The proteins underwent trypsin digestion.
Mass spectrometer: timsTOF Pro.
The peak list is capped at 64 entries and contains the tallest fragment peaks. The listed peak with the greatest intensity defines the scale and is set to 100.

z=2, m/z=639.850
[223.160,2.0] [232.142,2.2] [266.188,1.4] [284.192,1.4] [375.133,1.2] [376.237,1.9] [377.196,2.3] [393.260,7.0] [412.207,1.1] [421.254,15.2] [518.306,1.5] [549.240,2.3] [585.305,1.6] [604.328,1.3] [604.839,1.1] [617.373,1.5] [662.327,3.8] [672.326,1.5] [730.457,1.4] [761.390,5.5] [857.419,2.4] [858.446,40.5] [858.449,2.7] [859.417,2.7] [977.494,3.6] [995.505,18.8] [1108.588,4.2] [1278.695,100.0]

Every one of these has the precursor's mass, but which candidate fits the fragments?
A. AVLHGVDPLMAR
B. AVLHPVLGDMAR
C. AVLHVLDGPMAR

(B)
Matched fragment ions of the b and y series: 7 for A, 13 for B and 7 for C.

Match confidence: confident, 99%
Identified fragments: 266.188 b3-H2O | 284.192 b3 | 375.133 internal GDMA | 377.196 y3 | 393.260 a4 | 421.254 b4 | 518.306 b5 | 549.240 y5 | 604.328 y11++ | 617.373 b6 | 662.327 y6 | 730.457 b7 | 761.390 y7 | 858.449 y8 | 977.494 y9-H2O | 995.505 y9 | 1108.588 y10 | 1278.695 p